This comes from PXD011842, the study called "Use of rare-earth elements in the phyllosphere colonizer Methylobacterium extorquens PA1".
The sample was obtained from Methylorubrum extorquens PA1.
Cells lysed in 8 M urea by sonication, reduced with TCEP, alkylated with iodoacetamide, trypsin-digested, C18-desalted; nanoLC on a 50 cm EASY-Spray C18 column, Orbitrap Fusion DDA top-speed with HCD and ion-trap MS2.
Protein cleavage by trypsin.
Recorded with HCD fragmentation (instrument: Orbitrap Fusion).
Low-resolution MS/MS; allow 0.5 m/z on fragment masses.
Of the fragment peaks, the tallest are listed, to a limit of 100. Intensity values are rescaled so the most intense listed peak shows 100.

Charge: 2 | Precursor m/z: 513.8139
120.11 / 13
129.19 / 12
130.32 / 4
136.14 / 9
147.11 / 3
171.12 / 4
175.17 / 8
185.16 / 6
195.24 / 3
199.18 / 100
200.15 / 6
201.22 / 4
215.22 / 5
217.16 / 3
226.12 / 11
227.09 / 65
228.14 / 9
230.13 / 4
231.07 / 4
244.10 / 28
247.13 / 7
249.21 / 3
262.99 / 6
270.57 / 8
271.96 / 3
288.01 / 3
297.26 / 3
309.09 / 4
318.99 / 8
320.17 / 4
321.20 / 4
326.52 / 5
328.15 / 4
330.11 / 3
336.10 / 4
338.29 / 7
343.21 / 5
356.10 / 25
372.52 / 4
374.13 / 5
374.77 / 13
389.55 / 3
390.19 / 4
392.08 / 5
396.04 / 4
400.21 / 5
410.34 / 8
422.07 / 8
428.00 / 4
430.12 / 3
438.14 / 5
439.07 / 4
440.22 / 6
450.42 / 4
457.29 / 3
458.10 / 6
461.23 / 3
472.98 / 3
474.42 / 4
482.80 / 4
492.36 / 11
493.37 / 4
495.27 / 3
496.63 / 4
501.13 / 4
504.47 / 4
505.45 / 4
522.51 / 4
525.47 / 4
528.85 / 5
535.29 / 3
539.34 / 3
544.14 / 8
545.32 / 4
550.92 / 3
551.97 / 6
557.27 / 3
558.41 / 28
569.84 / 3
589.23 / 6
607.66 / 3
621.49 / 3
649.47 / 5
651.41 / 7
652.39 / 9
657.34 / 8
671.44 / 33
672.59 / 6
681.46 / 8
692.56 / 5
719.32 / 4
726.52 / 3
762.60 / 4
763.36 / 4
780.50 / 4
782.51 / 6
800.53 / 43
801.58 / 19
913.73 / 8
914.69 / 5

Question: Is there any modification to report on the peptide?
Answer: Nope.

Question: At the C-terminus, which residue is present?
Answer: Lysine [K].

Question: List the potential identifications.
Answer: ILELGGTVPK - 99%

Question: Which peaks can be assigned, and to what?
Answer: [(129.19, "y1-H2O"), (147.11, "y1"), (199.18, "a2"), (226.12, "y2-H2O"), (227.09, "b2"), (244.10, "y2"), (338.29, "b3-H2O"), (343.21, "y3"), (356.10, "b3"), (558.41, "y6"), (671.44, "y7"), (672.59, "y7 13C"), (782.51, "y8-H2O"), (800.53, "y8"), (801.58, "y8 13C"), (913.73, "y9"), (914.69, "y9 13C")]

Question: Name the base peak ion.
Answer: The peak at m/z 199.18 comes from a2, that is, the first 2 residues (IL), charge 1+, minus CO.